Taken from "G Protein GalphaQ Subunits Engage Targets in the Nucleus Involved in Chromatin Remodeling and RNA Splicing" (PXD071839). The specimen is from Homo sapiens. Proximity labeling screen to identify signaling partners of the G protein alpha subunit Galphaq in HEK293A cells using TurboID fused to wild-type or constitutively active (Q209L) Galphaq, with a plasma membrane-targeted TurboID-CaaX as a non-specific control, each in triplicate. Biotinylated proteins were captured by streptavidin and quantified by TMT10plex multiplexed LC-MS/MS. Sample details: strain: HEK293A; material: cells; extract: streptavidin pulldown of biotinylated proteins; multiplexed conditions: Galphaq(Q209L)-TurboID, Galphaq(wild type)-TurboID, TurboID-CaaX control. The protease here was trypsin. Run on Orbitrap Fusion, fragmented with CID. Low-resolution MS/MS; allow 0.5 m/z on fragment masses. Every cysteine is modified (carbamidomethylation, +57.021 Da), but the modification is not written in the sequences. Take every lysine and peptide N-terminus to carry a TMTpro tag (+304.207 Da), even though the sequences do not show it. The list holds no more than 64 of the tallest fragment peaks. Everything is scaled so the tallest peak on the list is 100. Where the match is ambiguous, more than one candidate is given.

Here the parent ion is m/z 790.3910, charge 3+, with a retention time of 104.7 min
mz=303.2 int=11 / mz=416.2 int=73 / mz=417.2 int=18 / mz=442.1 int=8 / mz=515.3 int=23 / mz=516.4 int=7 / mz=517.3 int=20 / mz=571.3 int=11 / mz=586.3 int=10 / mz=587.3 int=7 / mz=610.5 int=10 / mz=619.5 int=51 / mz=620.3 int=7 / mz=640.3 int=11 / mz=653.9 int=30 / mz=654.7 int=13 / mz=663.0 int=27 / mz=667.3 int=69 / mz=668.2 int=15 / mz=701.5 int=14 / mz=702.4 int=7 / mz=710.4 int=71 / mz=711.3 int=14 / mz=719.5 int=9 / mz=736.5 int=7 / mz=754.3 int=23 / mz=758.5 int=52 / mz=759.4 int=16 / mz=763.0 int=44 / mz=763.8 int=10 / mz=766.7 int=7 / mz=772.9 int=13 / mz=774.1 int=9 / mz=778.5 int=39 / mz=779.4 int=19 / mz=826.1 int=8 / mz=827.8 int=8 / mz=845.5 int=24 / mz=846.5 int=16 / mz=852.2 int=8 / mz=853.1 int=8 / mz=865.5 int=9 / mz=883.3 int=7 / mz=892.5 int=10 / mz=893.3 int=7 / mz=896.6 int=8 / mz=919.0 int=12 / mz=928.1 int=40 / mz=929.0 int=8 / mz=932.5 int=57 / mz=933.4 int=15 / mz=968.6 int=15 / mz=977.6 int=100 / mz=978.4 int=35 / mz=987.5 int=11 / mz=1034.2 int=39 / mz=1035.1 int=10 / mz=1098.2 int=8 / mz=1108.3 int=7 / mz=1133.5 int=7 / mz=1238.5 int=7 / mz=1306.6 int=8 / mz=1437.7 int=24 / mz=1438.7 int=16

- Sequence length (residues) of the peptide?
  Its length is 20 residues.

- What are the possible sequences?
  SSGMPTDQESLSSGDAVLQR [confident, 99%]

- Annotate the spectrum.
  y_2 at 303.2; y_3 at 416.2; y_4 at 515.3; y_5 at 586.3; y_6 at 701.5; y_7 at 758.5; y_8 at 845.5; y_9 at 932.5; y_16++ at 852.2; b_4 at 667.3; b_6 at 865.5; b_9++ at 619.5; b_10++ at 663.0; b_11 at 1437.7; b_11++ at 719.5; b_12++ at 763.0; b_15++ at 892.5; b_16++ at 928.1; b_17++ at 977.6; b_18++ at 1034.2; b_19++ at 1098.2; b_10-H2O at 1306.6; b_10-H2O++ at 653.9; b_11-H2O++ at 710.4; b_14-H2O++ at 826.1; b_15-H2O++ at 883.3; b_16-H2O++ at 919.0; b_17-H2O++ at 968.6; y_3 isotope at 417.2; y_4 isotope at 516.4; b_4 isotope at 668.2; y_6 isotope at 702.4; y_7 isotope at 759.4; y_8 isotope at 846.5; y_9 isotope at 933.4; b_11 isotope at 1438.7

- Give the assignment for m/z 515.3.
  The ion at m/z 515.3 is y_4, corresponding to the last 4 residues (VLQR), charge 1+.

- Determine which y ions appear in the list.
  y2, y3, y4, y5, y6, y7, y8, y9 and y16.

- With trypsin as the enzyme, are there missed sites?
  None present.